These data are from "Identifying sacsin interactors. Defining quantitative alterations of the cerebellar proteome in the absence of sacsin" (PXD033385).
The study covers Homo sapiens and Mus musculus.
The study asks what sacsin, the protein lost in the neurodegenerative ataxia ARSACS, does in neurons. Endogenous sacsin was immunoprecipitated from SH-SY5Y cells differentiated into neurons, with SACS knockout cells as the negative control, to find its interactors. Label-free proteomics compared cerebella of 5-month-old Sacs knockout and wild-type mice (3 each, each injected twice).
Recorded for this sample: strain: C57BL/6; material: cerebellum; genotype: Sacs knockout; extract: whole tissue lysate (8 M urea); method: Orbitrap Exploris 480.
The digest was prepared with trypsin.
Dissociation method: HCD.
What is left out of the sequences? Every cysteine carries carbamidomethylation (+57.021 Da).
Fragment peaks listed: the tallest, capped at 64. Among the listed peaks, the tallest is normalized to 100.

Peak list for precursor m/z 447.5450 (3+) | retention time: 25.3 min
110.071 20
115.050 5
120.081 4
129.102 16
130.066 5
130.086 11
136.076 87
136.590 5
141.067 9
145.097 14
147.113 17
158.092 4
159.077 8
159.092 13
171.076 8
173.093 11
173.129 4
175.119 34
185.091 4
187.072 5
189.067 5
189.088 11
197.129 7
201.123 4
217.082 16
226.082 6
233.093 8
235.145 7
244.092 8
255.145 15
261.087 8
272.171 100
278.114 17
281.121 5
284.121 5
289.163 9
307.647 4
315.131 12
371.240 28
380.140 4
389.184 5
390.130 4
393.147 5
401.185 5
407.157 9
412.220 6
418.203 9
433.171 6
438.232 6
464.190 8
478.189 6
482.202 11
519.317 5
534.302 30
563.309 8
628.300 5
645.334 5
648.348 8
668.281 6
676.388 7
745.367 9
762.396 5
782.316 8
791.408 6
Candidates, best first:
* YNEATGGNYVPR: 99%
Modifications: none
Elemental formula: C58H85N17O20
Mass error: -1.9 ppm
Explained intensity: 60%
Backbone bonds with an ion: 9 of 11
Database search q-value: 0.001
Source protein: Tubulin beta-4A chain (TUBB4A, P04350)
Position in protein: 51-62
Protein's organism: Homo sapiens
Measured neutral mass: 1339.613 Da
Peptide ends: one end was not made by the enzyme
Residues the ladder does not order: Y1-N2
Ion assignments: int. GG 115.050, Y immonium 136.076, y2++ 136.590, int. TG-H2O 141.067, int. AT-CO 145.097, y1-NH3 158.092, int. TG 159.077, int. AT 173.093, y1 175.119, int. VP 197.129, int. NE-H2O 226.082, int. NE 244.092, y2-NH3 255.145, b2-NH3 261.087, y2 272.171, b2 278.114, int. NEA 315.131, y3 371.240, b3-NH3 390.130, b3 407.157, b4 478.189, y4 534.302, y5 648.348, y7-NH3 745.367, y7 762.396